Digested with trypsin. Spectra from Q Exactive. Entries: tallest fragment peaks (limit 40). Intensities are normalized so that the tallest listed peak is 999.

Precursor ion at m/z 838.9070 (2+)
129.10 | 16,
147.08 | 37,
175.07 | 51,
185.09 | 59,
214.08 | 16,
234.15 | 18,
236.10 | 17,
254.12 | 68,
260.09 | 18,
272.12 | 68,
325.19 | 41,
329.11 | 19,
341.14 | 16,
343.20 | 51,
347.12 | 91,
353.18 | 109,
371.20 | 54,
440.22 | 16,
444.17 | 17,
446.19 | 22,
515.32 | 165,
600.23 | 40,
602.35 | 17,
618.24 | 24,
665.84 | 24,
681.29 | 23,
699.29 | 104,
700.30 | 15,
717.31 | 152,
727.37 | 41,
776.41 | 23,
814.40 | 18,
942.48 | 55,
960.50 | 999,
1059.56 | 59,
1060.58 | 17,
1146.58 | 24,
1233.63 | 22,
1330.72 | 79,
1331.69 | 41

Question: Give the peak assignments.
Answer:
| m/z | ion |
|---|---|
| 234.15 | y_2 +SK |
| 515.32 | y_5 +PLA |
| 602.35 | y_6 +S |
| 776.41 | y_8 +SS |
| 960.50 | y_10 +PS |
| 1059.56 | y_11 +V |
| 1146.58 | y_12 +S |
| 1233.63 | y_13 +S |
| 665.84 | y_14(2+) +P |
| 175.07 | b_2 +SS |
| 347.12 | b_4 +GD |
| 444.17 | b_5 +P |
| 618.24 | b_7 +SS |
| 717.31 | b_8 +V |
| 129.10 | y_1-H2O |
| 942.48 | y_10-H2O |
| 214.08 | b_3-H2O |
| 329.11 | b_4-H2O |
| 600.23 | b_7-H2O |
| 699.29 | b_8-H2O |
| 147.08 | a_2 |
| 185.09 | internal PS |
| 254.12 | internal PSS-H2O |
| 260.09 | internal SGD |
| 272.12 | internal PSS |
| 371.20 | internal PSSV |
| 446.19 | internal PSSSS |

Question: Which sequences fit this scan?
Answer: {"SSGDPSSVPSSSSPLASK": "99%"}

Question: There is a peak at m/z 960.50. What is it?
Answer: The m/z 960.50 peak is y_10, meaning the last 10 residues (PSSSSPLASK), charge 1+.

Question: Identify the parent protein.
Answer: Bifunctional 3-dehydroquinate dehydratase/shikimate dehydrogenase, chloroplastic (EMB3004, Q9SQT8), residues 437 to 454.

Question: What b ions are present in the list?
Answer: b2, b4, b5, b7 and b8.